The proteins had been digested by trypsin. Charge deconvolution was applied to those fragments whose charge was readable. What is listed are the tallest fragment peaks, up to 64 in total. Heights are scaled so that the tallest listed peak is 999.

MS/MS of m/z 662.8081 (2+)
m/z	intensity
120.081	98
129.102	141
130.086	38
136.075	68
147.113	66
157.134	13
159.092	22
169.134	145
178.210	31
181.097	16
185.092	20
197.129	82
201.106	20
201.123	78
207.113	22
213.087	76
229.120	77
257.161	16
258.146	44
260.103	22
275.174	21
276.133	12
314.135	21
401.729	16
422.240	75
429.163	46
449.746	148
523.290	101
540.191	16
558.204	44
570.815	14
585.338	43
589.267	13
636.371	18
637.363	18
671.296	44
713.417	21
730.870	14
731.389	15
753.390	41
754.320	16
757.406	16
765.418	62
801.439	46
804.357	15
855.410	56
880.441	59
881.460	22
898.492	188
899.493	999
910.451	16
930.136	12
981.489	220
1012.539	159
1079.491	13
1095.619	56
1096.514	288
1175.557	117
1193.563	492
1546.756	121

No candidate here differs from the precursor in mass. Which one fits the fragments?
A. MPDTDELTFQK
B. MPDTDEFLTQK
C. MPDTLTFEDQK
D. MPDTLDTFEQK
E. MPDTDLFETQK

Option A.

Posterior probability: 99%
Assignments:
ion	m/z
y1	147.113
y2	275.174
y3	422.240
y4	523.290
y5	636.371
y6	765.418
y7	880.441
y8	981.489
y9	1096.514
y10	1193.563
y1-H2O	129.102
y1-NH3	130.086
y2-H2O	257.161
y2-NH3	258.146
y9-NH3	1079.491
y10-H2O	1175.557
a2	201.106
internal PDT	314.135
internal PDTD	429.163
internal PDTDE	558.204
immonium F	120.081